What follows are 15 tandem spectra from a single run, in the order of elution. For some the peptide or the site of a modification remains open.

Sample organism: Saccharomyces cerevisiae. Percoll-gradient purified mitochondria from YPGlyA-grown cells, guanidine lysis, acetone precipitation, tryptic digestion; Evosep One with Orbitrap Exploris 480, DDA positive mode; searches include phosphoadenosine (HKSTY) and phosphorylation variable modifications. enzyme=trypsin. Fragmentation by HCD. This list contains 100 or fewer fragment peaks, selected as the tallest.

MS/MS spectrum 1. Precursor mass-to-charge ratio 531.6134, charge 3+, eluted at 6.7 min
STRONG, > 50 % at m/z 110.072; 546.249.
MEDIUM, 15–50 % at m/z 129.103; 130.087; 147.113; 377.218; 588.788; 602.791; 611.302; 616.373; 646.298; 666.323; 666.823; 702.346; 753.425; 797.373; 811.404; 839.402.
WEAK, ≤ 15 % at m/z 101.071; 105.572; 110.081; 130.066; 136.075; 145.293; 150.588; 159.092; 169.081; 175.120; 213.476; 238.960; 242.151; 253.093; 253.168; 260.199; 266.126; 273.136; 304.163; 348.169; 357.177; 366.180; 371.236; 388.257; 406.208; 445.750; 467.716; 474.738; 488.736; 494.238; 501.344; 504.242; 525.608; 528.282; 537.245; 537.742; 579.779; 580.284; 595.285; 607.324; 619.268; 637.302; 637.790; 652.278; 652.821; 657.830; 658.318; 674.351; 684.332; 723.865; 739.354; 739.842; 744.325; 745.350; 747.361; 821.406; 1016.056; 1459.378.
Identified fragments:
- 147.113: y1 +K
- 260.199: y2 +I
- 388.257: y3 +Q
- 501.344: y4 +L
- 616.373: y5 +D
- 753.425: y6 +H
- 377.218: y6^2
- 445.750: y7^2 +H
- 528.282: b4
- 702.346: b6 +SS
- 839.402: b7 +H
- 488.736: b8^2 +H
- 546.249: b9^2 +D
- 602.791: b10^2 +L
- 666.823: b11^2 +Q
- 129.103: y1-H2O
- 130.087: y1-NH3
- 588.788: y10-NH3^2
- 652.821: y11-H2O^2
- 253.168: b2-NH3
- 684.332: b6-H2O
- 821.406: b7-H2O
- 537.245: b9-H2O^2
- 537.742: b9-NH3^2
- 658.318: b11-NH3^2
- 674.351: a6
- 525.608: prec-NH3^3
- 242.151: internal LQ
- 253.093: internal HD
- 357.177: internal DLQ
- 366.180: internal HDL
- 494.238: internal HDLQ
- 101.071: Q immonium
- 110.072: H immonium
Proposed peptide: IREESSHHDLQIK isolated at M+1 (near certain, 99%)
Formula: C67H110N22O23 | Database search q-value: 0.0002

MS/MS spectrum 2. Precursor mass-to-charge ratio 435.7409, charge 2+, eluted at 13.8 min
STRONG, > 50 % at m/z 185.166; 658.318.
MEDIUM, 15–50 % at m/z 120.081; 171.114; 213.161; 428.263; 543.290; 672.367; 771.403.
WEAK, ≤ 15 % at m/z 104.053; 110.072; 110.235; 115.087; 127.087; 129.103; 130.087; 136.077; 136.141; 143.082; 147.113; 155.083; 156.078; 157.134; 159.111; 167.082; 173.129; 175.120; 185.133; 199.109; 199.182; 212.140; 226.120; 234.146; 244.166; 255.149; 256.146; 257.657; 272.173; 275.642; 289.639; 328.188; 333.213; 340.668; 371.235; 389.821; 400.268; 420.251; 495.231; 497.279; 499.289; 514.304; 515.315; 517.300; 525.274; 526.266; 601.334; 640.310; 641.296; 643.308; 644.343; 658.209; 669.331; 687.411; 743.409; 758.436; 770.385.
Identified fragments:
- 175.120: y1 +R
- 272.173: y2 +P
- 428.263: y4 +GV
- 543.290: y5 +N(+0.98)
- 658.318: y6 +D
- 771.403: y7 +I
- 213.161: b2 +VI
- 328.188: b3 +D
- 255.149: y2-NH3
- 526.266: y5-NH3
- 640.310: y6-H2O
- 641.296: y6-NH3
- 185.166: a2
Proposed peptide: VIDN(+0.98)GVPR (near certain, 99%)
Formula: C37H63N11O13 | Precursor mass error: +7.5 ppm | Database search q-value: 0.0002

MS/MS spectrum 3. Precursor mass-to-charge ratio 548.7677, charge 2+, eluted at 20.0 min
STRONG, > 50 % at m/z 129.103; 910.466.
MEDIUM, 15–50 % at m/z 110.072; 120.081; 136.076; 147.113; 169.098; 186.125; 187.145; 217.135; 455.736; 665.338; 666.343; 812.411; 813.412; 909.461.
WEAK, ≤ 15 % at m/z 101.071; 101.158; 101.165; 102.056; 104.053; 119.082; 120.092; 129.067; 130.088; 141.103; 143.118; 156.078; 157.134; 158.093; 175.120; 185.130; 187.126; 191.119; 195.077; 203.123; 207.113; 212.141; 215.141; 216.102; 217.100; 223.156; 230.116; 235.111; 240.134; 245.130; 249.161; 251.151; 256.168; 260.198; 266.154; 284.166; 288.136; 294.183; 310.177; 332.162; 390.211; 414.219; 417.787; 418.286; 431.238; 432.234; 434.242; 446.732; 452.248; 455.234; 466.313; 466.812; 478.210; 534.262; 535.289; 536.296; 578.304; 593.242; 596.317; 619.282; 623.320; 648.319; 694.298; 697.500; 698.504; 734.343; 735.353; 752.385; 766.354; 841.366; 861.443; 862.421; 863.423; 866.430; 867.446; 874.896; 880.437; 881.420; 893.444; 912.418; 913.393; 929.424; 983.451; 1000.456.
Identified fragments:
- 147.113: y1 +K
- 478.210: y4 +DES
- 593.242: y5 +N(+0.98)
- 694.298: y6 +T
- 841.366: y7 +F
- 912.418: y8 +A
- 983.451: y9 +A
- 185.130: b2 +IA
- 256.168: b3 +A
- 734.343: b7
- 129.103: y1-H2O
- 130.088: y1-NH3
- 157.134: a2
- 102.056: E immonium
- 120.081: F immonium
Proposed peptide: IAAFTN(+0.98)DESK (very likely, 85%); else anything else (long shot, 15%)
Formula: C47H73N11O19 | Precursor mass error: +11.3 ppm | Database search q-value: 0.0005

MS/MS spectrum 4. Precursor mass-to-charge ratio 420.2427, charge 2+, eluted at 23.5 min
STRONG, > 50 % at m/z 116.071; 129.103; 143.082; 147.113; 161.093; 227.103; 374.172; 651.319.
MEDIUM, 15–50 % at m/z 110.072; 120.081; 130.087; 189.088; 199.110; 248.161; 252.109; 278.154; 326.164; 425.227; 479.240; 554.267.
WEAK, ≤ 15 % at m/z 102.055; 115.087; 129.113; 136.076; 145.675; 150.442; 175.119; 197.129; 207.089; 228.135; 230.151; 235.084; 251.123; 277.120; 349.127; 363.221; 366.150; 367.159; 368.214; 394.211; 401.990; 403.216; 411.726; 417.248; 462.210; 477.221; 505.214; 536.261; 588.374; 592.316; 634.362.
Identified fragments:
- 147.113: y1 +K
- 248.161: y2 +T
- 588.374: y5 +NLI
- 363.221: y6^2 +H
- 252.109: b2 +NH
- 366.150: b3 +N
- 479.240: b4 +L
- 592.316: b5 +I
- 129.103: y1-H2O
- 130.087: y1-NH3
- 230.151: y2-H2O
- 235.084: b2-NH3
- 349.127: b3-NH3
- 462.210: b4-NH3
- 411.726: prec-NH3^2
- 110.072: H immonium
Proposed peptide: NHNLITK (near certain, 99%)
Formula: C36H62N12O11 | Precursor mass error: +5.6 ppm | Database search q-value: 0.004

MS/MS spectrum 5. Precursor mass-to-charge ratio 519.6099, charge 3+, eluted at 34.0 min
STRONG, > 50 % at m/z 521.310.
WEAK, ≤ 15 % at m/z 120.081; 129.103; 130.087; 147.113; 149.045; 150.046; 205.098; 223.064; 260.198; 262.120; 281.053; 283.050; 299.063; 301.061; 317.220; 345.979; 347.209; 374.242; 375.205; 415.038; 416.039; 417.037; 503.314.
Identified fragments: none made
Proposed peptide: not identified

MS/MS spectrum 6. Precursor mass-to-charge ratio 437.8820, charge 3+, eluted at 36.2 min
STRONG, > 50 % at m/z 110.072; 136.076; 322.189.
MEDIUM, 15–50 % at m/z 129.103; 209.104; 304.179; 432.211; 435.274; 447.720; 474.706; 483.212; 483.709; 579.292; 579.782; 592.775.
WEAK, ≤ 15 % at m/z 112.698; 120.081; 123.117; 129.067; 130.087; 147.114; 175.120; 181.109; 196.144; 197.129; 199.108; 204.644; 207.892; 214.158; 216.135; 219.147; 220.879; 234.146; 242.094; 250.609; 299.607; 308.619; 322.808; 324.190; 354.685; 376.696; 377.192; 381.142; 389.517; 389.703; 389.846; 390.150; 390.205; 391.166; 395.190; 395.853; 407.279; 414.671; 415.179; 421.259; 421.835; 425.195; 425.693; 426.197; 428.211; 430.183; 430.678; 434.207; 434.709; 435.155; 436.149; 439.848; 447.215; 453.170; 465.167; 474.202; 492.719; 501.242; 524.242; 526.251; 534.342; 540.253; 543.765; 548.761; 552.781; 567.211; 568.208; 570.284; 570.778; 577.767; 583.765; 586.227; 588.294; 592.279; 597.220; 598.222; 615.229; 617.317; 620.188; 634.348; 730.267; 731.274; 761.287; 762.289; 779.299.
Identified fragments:
- 147.114: y1 +K
- 234.146: y2 +S
- 615.229: y5 +D(+37.95)DL
- 209.104: b2 +HA
- 322.189: b3 +L
- 435.274: b4 +I
- 534.342: b5 +V
- 425.693: b7^2 +YD(+37.95)
- 483.212: b8^2 +D
- 129.103: y1-H2O
- 130.087: y1-NH3
- 216.135: y2-H2O
- 597.220: y5-H2O
- 299.607: y5-NH3^2
- 381.142: y6-NH3^2
- 430.183: y7-H2O^2
- 430.678: y7-NH3^2
- 304.179: b3-H2O
- 474.202: b8-H2O^2
- 181.109: a2
- 407.279: a4
- 432.211: prec-NH3^3
- 110.072: H immonium
- 136.076: Y immonium
Proposed peptide: HALIVYDDLSK + a calcium ion in place of two protons (+37.947 Da) (site open) (very likely, 90%)

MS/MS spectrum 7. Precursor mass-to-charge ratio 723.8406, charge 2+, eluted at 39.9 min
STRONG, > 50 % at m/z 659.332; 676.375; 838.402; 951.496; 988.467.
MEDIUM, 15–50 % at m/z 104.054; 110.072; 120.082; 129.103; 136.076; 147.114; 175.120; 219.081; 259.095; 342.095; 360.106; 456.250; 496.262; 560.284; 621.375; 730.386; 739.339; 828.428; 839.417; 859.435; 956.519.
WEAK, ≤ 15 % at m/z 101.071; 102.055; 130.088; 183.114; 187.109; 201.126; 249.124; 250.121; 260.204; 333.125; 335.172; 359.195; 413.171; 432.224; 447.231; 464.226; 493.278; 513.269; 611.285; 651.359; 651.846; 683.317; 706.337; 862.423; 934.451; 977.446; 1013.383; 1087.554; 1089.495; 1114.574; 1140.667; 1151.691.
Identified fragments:
- 175.120: y1 +R
- 496.262: y4 +YGT
- 611.285: y5 +N(+0.98)
- 739.339: y6 +Q
- 838.402: y7 +V
- 951.496: y8 +L
- 1114.574: y9 +Y
- 219.081: b2 +MS
- 333.125: b3 +N
- 456.250: internal LVQN(+0.98)
- 101.071: Q immonium
- 104.054: M immonium
- 136.076: Y immonium
Proposed peptide: MSNYLVQN(+0.98)YGTR (near certain, 98%)
Formula: C62H95N17O21S | Precursor mass error: +4.0 ppm | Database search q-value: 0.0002

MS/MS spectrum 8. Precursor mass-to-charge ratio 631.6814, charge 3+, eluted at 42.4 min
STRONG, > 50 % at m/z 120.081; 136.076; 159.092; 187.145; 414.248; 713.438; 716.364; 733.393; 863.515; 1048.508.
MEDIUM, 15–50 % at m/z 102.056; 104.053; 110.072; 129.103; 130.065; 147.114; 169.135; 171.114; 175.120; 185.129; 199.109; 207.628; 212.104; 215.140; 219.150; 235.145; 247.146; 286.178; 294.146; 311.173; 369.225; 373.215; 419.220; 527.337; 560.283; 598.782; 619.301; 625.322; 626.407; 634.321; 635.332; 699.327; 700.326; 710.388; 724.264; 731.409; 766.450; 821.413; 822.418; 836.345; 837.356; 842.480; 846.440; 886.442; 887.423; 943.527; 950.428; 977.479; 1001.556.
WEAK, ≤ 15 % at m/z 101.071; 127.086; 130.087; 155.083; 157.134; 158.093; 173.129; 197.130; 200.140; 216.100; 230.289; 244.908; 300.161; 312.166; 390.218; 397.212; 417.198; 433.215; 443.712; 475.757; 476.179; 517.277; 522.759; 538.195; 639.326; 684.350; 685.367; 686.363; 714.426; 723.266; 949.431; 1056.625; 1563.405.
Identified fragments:
- 175.120: y1 +R
- 414.248: y4 +PAA
- 207.628: y4^2
- 527.337: y5 +L
- 626.407: y6 +V
- 713.438: y7 +S
- 842.480: y8 +E
- 943.527: y9 +T
- 1056.625: y10 +L
- 710.388: y13^2 +PHE
- 199.109: b2 +(+26.02)-TA
- 419.220: b7^2
- 475.757: b8^2 +L
- 634.321: b11^2 +TES
- 158.093: y1-NH3
- 517.277: b9-H2O^2
- 625.322: b11-H2O^2
- 171.114: a2
- 417.198: internal TESV
- 102.056: E immonium
- 110.072: H immonium
- 120.081: F immonium
Proposed peptide: (+26.02)-TAFKPHELTESVLPAAR (toss-up, 60%); else anything else (toss-up, 40%)

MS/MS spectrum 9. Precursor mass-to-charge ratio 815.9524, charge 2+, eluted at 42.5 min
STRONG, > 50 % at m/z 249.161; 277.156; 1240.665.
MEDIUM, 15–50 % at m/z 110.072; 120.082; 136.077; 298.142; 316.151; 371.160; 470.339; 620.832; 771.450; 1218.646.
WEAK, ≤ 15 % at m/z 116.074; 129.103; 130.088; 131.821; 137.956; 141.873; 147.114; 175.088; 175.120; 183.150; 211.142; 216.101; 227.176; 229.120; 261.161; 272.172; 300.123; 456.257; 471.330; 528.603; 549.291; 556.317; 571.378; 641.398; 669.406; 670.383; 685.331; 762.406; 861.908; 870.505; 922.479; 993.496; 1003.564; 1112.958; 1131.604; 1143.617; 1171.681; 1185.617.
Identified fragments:
- 147.114: y1 +K
- 456.257: y4 +HAT
- 670.383: y6 +TL
- 771.450: y7 +T
- 870.505: y8 +V
- 1143.617: y11 +SDA
- 1240.665: y12 +P
- 620.832: y12^2
- 277.156: b2 +IY
- 129.103: y1-H2O
- 130.088: y1-NH3
- 556.317: b5-H2O
- 249.161: a2
- 300.123: internal PSD
- 371.160: internal PSDA
- 110.072: H immonium
- 136.077: Y immonium
Proposed peptide: IYIPSDAVTTLHATK isolated at M+1 (toss-up, 50%); else IYIPSDAVTTIHATK isolated at M+1 (toss-up, 50%)

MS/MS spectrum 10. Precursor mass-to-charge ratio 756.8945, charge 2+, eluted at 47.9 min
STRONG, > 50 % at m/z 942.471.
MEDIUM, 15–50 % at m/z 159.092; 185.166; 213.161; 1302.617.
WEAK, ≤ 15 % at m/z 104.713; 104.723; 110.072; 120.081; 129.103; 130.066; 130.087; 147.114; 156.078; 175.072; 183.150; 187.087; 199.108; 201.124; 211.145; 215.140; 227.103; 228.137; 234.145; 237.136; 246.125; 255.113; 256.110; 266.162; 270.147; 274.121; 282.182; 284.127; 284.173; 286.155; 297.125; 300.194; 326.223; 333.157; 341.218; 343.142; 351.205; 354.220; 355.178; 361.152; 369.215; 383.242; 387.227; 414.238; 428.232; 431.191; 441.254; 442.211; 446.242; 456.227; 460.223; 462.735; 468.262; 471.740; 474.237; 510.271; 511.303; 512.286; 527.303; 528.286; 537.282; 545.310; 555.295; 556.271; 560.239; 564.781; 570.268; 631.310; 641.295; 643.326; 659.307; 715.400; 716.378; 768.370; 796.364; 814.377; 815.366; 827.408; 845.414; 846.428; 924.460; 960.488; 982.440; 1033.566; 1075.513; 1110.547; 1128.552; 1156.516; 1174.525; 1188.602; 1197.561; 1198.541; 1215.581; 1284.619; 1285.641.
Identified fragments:
- 147.114: y1 +K
- 234.145: y2 +S
- 715.400: y7
- 846.428: y8 +M
- 960.488: y9 +N
- 1075.513: y10 +N(+0.98)
- 1188.602: y11 +L
- 1285.641: y12 +P
- 643.326: y12^2
- 228.137: b2 +IN
- 129.103: y1-H2O
- 130.087: y1-NH3
- 942.471: y9-H2O
- 471.740: y9-H2O^2
- 343.142: internal NMP
Proposed peptide: INPLN(+0.98)NMPELAASK (very likely, 85%); else INPLNN(+0.98)MPELAASK (long shot, 15%)
Formula: C65H109N17O22S | Precursor mass error: +6.0 ppm | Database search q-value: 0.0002

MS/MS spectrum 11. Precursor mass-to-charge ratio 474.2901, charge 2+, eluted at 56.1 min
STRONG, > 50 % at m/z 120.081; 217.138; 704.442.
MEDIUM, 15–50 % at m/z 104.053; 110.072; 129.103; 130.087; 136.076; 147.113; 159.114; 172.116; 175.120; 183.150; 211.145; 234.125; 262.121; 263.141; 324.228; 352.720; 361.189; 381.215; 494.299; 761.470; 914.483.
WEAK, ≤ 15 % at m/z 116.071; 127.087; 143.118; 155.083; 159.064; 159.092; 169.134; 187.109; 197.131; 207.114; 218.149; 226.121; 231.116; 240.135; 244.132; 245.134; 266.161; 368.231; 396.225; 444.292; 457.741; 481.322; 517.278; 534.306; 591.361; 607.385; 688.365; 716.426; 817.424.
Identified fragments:
- 175.120: y1 +R
- 444.292: y4 +AVV
- 591.361: y5 +F
- 704.442: y6 +L
- 352.720: y6^2
- 761.470: y7 +G
- 187.109: b2 +SV
- 244.132: b3 +G
- 226.121: b3-H2O
- 159.114: a2
- 120.081: F immonium
Proposed peptide: SVGLFAVVR (near certain, 98%)
Formula: C44H74N12O11 | Precursor mass error: +6.0 ppm | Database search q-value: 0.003

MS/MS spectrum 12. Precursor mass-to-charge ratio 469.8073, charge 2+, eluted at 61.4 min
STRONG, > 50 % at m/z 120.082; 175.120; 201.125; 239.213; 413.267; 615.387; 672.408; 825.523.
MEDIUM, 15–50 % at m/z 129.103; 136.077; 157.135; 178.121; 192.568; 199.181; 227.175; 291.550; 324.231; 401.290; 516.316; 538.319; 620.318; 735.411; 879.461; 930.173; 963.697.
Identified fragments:
- 175.120: y1 +R
- 401.290: y3 +LI
- 516.316: y4 +D
- 615.387: y5 +V
- 825.523: y7 +LP
- 413.267: y7^2
- 227.175: b2 +LL
- 324.231: b3 +P
- 538.319: b5 +VD
- 199.181: a2
Proposed peptide: LLPVDLIR (near certain, 99%)
Formula: C44H79N11O11 | Precursor mass error: +4.3 ppm | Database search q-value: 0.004

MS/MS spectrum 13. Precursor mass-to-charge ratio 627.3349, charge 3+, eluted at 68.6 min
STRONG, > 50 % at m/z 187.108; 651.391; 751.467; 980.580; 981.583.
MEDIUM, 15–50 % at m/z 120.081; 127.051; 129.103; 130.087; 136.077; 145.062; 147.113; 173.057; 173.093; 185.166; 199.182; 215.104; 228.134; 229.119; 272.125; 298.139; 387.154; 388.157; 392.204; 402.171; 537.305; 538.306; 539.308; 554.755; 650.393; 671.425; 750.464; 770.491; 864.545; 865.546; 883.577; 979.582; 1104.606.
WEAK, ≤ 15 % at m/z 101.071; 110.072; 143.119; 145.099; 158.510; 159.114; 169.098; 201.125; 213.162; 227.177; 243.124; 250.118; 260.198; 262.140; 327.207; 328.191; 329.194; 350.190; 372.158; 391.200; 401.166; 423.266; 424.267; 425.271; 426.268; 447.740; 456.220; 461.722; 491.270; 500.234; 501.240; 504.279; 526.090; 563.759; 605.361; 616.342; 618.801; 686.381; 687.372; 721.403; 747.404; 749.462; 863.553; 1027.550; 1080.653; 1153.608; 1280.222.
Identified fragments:
- 147.113: y1 +K
- 262.140: y2 +D
- 686.381: y6
- 447.740: y8^2 +HA
- 504.279: y9^2 +L
- 1104.606: y10 +P
- 747.404: y13^2 +IFE
- 215.104: b2 +DV
- 129.103: y1-H2O
- 130.087: y1-NH3
- 298.139: b3-H2O
- 187.108: a2
- 110.072: H immonium
- 120.081: F immonium
Proposed peptide: DVTAIFEPLHAPN(+0.98)VIDK (very likely, 95%)
Formula: C86H134N20O27 | Precursor mass error: +5.4 ppm | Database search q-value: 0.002

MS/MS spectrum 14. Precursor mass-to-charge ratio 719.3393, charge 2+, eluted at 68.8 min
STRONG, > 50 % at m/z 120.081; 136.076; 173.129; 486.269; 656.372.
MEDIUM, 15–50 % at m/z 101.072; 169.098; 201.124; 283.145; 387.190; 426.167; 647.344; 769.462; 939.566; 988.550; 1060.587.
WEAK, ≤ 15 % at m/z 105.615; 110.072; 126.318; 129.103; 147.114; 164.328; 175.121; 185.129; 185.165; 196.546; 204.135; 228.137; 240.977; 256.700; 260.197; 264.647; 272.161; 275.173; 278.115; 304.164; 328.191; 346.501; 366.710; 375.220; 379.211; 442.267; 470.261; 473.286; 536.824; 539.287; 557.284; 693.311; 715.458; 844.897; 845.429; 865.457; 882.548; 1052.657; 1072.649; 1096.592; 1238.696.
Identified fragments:
- 147.114: y1 +K
- 260.197: y2 +L
- 375.220: y3 +N(+0.98)
- 647.344: y6 +GSQ
- 865.457: y8 +FA
- 426.167: b3 +FYD
- 129.103: y1-H2O
- 283.145: a2
- 101.072: Q immonium
- 120.081: F immonium
- 136.076: Y immonium
Proposed peptide: FYDFFAGSQN(+0.98)LK (likely, 65%); else anything else (long shot, 35%)

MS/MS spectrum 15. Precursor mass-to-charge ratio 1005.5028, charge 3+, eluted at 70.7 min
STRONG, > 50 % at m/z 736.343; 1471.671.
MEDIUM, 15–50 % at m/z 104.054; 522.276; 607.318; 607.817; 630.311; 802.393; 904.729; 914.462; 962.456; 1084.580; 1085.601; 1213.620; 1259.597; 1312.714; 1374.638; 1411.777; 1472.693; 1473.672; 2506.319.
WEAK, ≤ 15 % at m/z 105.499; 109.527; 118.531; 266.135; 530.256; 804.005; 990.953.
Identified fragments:
- 530.256: y4
- 1259.597: y11
- 630.311: y11^2
- 1374.638: y12 +N(+0.98)
- 1471.671: y13 +P
- 736.343: y13^2
- 914.462: b9
- 1084.580: b11 +GL
- 1213.620: b12 +E
- 607.318: b12^2
- 1312.714: b13 +V
- 1411.777: b14 +V
- 104.054: M immonium
- 607.817: b12^2+i
Proposed peptide: YGSLHGSVLGLEVVMPN(+0.98)GQIVNSMHSMR isolated at M+1 (very likely, 90%)
Formula: C129H209N37O40S3